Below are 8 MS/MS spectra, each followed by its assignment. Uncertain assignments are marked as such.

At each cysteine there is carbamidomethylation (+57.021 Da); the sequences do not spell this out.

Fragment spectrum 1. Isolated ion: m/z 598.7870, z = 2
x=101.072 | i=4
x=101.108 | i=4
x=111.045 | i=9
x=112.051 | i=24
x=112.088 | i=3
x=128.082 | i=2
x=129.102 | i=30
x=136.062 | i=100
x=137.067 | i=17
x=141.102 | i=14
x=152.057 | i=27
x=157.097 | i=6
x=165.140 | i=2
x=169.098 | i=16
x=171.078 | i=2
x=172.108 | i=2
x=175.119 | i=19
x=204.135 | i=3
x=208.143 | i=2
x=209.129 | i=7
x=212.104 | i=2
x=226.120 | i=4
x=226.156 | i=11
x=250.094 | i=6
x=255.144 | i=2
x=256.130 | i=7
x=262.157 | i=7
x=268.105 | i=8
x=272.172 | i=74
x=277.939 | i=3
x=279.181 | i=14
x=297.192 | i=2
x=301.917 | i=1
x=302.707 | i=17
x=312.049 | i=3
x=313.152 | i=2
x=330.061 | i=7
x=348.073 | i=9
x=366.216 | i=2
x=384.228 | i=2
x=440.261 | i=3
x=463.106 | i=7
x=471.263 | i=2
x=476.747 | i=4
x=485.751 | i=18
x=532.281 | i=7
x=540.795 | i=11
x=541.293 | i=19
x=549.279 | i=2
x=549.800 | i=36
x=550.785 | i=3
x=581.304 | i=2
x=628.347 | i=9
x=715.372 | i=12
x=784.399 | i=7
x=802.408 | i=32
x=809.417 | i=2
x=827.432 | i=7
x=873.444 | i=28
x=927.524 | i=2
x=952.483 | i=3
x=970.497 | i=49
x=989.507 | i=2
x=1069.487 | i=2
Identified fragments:
175.119  y1+ +R
272.172  y2+ +P
226.156  b2+ +KP
297.192  b3+ +A
384.228  b4+ +S
471.263  b5+ +S
255.144  y2-NH3+
440.261  y4-H3PO4+
628.347  y6-H3PO4+
715.372  y7-H3PO4+
802.408  y8-H3PO4+
873.444  y9-H3PO4+
970.497  y10-H3PO4+
485.751  y10-H3PO4++
208.143  b2-H2O+
209.129  b2-NH3+
279.181  b3-H2O+
366.216  b4-H2O+
827.432  b9-H3PO4+
101.108  a1+
549.800  p-H3PO4++
141.102  internal-PA-CO
169.098  internal-PA
256.130  internal-PAS
112.088  imm. R-NH3
Possible sequences:
1) KPASSSTVS[Phospho]PR [90%]
Source protein: ELK domain-containing protein (NCU04826, Q7S6K9) | Position in protein: 222-232 | Species: Neurospora crassa

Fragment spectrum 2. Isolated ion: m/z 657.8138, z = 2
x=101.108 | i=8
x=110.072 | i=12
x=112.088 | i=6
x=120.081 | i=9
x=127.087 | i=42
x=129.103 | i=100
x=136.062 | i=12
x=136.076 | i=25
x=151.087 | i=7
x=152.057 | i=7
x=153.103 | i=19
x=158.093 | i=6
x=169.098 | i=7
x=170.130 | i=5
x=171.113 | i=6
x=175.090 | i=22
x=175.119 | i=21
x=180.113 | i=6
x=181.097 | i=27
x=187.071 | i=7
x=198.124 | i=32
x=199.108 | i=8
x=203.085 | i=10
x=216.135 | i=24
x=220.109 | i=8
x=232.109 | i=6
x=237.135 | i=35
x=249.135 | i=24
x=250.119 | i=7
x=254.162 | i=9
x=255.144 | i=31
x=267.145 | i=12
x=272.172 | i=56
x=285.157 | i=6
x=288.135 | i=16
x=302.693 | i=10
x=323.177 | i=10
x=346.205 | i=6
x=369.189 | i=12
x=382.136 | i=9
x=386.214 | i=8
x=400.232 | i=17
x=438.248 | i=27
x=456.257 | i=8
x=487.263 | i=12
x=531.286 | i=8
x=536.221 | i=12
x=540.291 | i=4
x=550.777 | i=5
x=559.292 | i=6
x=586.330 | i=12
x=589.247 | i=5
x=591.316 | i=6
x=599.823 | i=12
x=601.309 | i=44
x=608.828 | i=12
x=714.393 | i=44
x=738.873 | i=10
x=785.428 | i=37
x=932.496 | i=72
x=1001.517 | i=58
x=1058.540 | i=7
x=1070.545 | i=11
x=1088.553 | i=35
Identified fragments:
175.119  y1+ +R
272.172  y2+ +P
386.214  y3+ +N
487.263  y4+ +T
601.309  y5+ +N
714.393  y6+ +I
785.428  y7+ +A
932.496  y8+ +F
216.135  b2+ +KS
158.093  y1-NH3+
254.162  y2-H2O+
255.144  y2-NH3+
369.189  y3-NH3+
1001.517  y9-H3PO4+
1088.553  y10-H3PO4+
198.124  b2-H2O+
199.108  b2-NH3+
285.157  b3-H3PO4+
101.108  a1+
608.828  p-H3PO4++
112.088  imm. R-NH3
120.081  imm. F
Possible sequences:
1) KSS[Phospho]FAINTNPR [99%]
Source protein: non-specific serine/threonine protein kinase (mus-59, Q7SCY3) | Position in protein: 810-820 | Species: Neurospora crassa

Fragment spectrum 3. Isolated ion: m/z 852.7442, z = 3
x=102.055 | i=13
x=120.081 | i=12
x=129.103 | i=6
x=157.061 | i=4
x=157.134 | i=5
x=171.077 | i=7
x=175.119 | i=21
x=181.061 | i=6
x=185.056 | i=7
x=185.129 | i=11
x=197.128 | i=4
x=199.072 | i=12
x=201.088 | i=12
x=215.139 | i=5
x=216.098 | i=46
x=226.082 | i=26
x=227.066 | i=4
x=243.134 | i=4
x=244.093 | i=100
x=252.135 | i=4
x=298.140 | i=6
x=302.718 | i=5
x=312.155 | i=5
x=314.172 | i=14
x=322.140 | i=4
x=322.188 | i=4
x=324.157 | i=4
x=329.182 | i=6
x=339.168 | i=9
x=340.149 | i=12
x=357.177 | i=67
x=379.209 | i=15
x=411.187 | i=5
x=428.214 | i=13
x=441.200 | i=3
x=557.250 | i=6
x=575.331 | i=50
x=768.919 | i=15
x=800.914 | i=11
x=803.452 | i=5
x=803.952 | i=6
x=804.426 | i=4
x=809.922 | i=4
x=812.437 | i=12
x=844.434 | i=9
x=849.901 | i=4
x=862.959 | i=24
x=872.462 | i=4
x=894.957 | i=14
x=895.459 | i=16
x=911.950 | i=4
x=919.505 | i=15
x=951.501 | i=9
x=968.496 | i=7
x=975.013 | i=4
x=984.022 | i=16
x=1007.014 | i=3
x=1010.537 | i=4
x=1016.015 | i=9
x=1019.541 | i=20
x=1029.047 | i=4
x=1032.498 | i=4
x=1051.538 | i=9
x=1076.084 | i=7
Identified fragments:
175.119  y1+ +R
322.188  y2+ +F
379.209  y3+ +G
575.331  y5+ +PV
849.901  y15++
244.093  b2+ +NE
357.177  b3+ +L
428.214  b4+ +A
1032.498  y10-H3PO4+
800.914  y15-H3PO4++
844.434  y16-H3PO4++
894.957  y17-H3PO4++
951.501  y18-H3PO4++
1016.015  y19-H3PO4++
1051.538  y20-H3PO4++
226.082  b2-H2O+
227.066  b2-NH3+
339.168  b3-H2O+
340.149  b3-NH3+
411.187  b4-NH3+
216.098  a2+
329.182  a3+
157.134  internal-LA-CO
185.129  internal-LA
197.128  internal-PV
201.088  internal-AE
215.139  internal-LT
243.134  internal-EL
314.172  internal-ELA
102.055  imm. E
120.081  imm. F
895.459  y17-H3PO4++ isotope
Possible sequences:
1) NELAELTSPTLTRPGSM[Oxidation]S[Phospho]PVGFR [80%]
2) NELAELTSPTLTRPGS[Phospho]M[Oxidation]SPVGFR [15%]
Positional isomers that this scan does not fully resolve.
Source protein: Uncharacterized protein (NCU07192, Q1K5V2) | Position in protein: 511-533 | Species: Neurospora crassa

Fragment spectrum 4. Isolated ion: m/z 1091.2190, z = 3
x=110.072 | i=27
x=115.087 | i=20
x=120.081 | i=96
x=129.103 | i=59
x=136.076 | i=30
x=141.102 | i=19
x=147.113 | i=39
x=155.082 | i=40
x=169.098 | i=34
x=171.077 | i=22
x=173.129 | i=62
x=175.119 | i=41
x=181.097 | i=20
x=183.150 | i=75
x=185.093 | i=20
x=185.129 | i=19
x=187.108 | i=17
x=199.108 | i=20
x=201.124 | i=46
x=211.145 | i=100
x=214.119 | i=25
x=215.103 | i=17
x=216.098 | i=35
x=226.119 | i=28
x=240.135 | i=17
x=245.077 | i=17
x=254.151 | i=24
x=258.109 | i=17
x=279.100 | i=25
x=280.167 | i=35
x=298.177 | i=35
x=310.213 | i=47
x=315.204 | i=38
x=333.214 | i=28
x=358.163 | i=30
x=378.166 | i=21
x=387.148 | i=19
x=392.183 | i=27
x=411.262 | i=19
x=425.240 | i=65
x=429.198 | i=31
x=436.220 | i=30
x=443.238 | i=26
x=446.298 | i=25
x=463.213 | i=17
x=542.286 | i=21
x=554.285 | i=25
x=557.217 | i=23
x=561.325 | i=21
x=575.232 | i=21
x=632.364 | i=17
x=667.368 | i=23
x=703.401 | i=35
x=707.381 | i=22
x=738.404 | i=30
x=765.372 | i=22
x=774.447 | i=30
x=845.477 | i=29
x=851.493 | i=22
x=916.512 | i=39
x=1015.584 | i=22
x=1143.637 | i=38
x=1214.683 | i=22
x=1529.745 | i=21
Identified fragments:
147.113  y1+ +K
315.204  y3+ +PA
1529.745  y15+
765.372  y15++
201.124  b2+ +LS
298.177  b3+ +P
411.262  b4+ +L
1214.683  b11+
129.103  y1-H2O+
280.167  b3-H2O+
173.129  a2+
254.151  internal-PGV
258.109  internal-AAD
310.213  internal-PLV
358.163  internal-DEL
378.166  internal-YDV
392.183  internal-LYD
425.240  internal-PLVD
429.198  internal-DELA
554.285  internal-PLVDE
667.368  internal-PLVDEL
110.072  imm. H
136.076  imm. Y
Possible sequences:
1) LSPLVDELALYDVVNTPGVAADLSHISS[Phospho]PAK [50%]
2) LSPLVDELALYDVVNTPGVAADLS[Phospho]HISSPAK [25%]
3) LSPLVDELALYDVVNTPGVAADLSHIS[Phospho]SPAK [20%]
Positional isomers that this scan does not fully resolve.
Source protein: Malate dehydrogenase (tca-16, U9WGI5) | Position in protein: 23-53 | Species: Neurospora crassa

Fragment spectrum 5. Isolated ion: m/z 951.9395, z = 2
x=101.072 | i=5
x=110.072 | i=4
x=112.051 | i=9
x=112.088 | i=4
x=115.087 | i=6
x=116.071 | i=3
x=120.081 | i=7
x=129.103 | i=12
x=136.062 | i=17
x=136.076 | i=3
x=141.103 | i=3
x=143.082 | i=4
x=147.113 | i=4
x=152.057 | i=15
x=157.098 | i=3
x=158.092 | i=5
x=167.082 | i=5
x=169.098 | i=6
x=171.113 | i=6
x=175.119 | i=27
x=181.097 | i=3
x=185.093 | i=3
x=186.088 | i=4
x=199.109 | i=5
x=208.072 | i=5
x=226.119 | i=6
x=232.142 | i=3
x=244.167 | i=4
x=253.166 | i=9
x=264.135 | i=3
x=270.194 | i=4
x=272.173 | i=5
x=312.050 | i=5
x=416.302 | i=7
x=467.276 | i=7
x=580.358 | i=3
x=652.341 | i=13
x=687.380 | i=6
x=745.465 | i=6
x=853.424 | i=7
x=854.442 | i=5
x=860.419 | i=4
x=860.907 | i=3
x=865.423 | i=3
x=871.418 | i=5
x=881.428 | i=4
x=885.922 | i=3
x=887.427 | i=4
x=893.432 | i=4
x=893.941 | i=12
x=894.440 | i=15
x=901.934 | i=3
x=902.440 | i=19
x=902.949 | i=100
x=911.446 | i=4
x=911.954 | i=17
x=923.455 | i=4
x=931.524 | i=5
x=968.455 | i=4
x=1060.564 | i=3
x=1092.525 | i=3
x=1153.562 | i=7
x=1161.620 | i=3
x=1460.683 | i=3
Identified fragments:
175.119  y1+ +R
652.341  y6+
881.428  y8+ +ND
968.455  y9+ +S
270.194  b2+ +IR
158.092  y1-NH3+
253.166  b2-NH3+
467.276  b4-H3PO4+
580.358  b5-H3PO4+
1153.562  b10-H3PO4+
902.949  p-H3PO4++
101.072  imm. Q
112.088  imm. R-NH3
120.081  imm. F
Possible sequences:
1) IRQS[Phospho]LEQSNDFTSAAR [85%]
2) none of these [15%]
Source protein: Phospholipid-transporting ATPase (NCU07443, Q7SF11) | Position in protein: 1485-1500 | Species: Neurospora crassa

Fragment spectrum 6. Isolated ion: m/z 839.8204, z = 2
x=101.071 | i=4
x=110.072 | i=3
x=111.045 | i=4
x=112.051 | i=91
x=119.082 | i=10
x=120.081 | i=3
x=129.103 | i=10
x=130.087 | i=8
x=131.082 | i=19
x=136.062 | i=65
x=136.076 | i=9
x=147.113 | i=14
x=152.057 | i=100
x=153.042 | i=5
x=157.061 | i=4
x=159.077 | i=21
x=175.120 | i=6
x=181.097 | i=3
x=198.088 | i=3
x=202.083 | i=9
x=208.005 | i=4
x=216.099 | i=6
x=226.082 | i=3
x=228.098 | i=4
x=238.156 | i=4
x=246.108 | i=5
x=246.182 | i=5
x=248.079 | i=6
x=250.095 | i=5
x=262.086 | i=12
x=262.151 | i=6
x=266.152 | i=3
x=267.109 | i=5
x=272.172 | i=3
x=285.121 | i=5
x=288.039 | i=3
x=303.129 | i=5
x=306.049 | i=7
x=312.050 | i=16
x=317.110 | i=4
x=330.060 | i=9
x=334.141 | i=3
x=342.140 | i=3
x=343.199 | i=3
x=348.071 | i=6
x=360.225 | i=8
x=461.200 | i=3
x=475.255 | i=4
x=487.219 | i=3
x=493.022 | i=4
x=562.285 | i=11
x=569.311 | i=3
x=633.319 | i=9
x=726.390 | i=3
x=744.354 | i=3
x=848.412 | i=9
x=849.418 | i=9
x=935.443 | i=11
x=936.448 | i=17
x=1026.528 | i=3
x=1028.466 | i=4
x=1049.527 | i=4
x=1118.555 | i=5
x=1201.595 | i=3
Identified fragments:
175.120  y1+ +R
262.151  y2+ +S
569.311  y5+ +GHI
262.086  b2+ +TC
1028.466  y9-H3PO4+
101.071  imm. Q
110.072  imm. H
136.076  imm. Y
Possible sequences:
1) TCYQCS[Phospho]ETGHISR [50%]
2) TCYQCSET[Phospho]GHISR [25%]
3) TCY[Phospho]QCSETGHISR [10%]
Positional isomers that this scan does not fully resolve.
Source protein: Zinc knuckle domain-containing protein (NCU05800, V5ILT0) | Position in protein: 175-187 | Species: Neurospora crassa

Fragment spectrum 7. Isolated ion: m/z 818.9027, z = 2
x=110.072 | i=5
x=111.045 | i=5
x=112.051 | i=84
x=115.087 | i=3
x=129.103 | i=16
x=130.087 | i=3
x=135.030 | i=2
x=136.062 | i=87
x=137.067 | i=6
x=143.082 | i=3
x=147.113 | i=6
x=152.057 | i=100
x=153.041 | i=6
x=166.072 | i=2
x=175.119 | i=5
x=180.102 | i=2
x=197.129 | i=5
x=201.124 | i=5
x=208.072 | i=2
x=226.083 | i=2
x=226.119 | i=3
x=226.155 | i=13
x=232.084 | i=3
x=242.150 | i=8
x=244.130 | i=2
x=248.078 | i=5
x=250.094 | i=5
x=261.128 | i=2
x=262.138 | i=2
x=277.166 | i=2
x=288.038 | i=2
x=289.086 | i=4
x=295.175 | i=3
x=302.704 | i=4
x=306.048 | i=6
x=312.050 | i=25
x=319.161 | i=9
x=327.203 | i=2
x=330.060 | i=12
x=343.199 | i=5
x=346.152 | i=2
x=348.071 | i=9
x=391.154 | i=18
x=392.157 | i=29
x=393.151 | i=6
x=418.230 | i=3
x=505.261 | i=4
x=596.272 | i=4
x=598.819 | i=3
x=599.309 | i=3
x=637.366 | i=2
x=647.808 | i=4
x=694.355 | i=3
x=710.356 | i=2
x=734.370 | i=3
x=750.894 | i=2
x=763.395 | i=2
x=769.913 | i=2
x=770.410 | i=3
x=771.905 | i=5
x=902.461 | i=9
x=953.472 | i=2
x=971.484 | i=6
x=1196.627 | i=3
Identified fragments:
147.113  y1+ +K
262.138  y2+ +D
319.161  y3+ +G
418.230  y4+ +V
505.261  y5+ +S
734.370  y7+ +TQ
902.461  y9+ +PA
647.808  y12++ +PKS[Phospho]
143.082  b2+ +AA
242.150  b3+ +V
343.199  b4+ +T
129.103  y1-H2O+
130.087  y1-NH3+
244.130  y2-H2O+
971.484  y10-H3PO4+
1196.627  y12-H3PO4+
598.819  y12-H3PO4++
637.366  b7-H3PO4+
115.087  a2+
769.913  p-H3PO4++
770.410  p-H3PO4++ isotope
Possible sequences:
1) AAVTPKS[Phospho]PATQSVGDK [90%]
Source protein: Mitotic checkpoint regulator, MAD2B-interacting-domain-containing protein (NCU00325, Q7RZN9) | Position in protein: 208-223 | Species: Neurospora crassa

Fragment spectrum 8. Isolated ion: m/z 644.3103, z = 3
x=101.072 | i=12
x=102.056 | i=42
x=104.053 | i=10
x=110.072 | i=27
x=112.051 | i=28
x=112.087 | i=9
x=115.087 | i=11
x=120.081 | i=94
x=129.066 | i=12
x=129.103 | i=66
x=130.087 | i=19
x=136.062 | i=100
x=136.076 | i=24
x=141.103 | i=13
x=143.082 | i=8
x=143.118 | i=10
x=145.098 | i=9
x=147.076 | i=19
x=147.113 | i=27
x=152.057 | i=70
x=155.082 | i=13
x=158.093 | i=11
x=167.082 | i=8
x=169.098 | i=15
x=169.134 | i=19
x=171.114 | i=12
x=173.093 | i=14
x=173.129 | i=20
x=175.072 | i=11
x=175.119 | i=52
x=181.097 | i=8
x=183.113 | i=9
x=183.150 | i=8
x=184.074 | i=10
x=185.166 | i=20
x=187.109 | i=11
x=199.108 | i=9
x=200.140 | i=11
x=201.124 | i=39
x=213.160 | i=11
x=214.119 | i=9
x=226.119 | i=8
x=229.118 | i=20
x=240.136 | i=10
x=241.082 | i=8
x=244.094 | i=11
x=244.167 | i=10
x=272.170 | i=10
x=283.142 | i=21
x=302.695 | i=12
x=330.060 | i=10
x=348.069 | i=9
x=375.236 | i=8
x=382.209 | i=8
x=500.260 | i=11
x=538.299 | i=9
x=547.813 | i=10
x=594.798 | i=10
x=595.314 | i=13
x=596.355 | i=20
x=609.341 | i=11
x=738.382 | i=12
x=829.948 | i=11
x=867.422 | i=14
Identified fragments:
175.119  y1+ +R
375.236  y3+ +TV
538.299  y4+ +Y
609.341  y5+ +A
738.382  y6+ +E
867.422  y7+ +E
175.072  b2+ +SS
158.093  y1-NH3+
829.948  y15-H3PO4++
244.094  b3-H2O+
147.076  a2+
102.056  imm. E
112.087  imm. R-NH3
136.076  imm. Y
Possible sequences:
1) SSSIIRGS[Phospho]PVEEAYTVR [80%]
2) SSS[Phospho]IIRGSPVEEAYTVR [10%]
Positional isomers that this scan does not fully resolve.
Source protein: VOC domain-containing protein (NCU02429, Q7S3Y0) | Position in protein: 440-456 | Species: Neurospora crassa

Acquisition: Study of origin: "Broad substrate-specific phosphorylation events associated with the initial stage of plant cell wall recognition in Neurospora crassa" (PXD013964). Organism: Neurospora crassa. Proteolysis was carried out with trypsin. Mass spectrometer: Q Exactive.